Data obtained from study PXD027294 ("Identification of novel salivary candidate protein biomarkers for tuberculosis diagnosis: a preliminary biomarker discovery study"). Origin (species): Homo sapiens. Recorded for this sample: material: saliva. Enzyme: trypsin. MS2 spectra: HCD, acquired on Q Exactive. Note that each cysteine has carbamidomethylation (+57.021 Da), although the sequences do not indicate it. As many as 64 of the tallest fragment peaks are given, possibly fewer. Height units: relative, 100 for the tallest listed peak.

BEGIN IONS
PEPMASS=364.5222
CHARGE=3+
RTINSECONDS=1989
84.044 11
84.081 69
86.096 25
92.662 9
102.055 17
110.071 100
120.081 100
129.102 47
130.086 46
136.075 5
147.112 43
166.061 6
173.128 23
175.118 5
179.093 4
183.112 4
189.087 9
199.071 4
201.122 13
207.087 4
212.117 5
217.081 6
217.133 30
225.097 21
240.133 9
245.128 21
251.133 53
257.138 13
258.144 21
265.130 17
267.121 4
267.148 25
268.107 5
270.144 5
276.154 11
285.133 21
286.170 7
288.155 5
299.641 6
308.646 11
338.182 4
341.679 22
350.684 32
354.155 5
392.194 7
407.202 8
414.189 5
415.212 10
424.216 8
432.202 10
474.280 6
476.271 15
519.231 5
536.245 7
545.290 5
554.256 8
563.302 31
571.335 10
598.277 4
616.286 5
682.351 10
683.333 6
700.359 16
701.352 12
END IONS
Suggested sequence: PFFHSLSEK
Estimated probability: 99%
Next best: none
PTMs: none
Formula: C52H74N12O14
Neutral mass: 1090.545 Da
Annotated peaks:
84.04: imm. E-18
84.08: imm. K-17
86.10: imm. L/I
102.06: imm. E
110.07: imm. H
120.08: imm. F
129.10: y1-18
130.09: y1-17
147.11: y1
173.13: int(SL-28)
183.11: int(SL-18)
189.09: int(SE-28)
199.07: int(SE-18)
201.12: int(SL)
207.09: int(HS-18)
217.08: int(SE)
217.13: a2
225.10: int(HS)
245.13: b2
257.14: int(FH-28)
258.14: y2-18
265.13: b4^2
270.14: int(SLS-18)
276.15: y2
285.13: int(FH)
288.16: int(SLS)
299.64: b5-18^2
308.65: b5^2
338.18: int(HSL)
341.68: y6-18^2
350.68: y6^2
392.19: b3
415.21: y7-18^2
424.22: y7^2
432.20: int(FFH)
476.27: y4
519.23: int(FFHS)
545.29: y5-18
563.30: y5
598.28: b5-18
616.29: b5
682.35: y6-18
683.33: y6-17
700.36: y6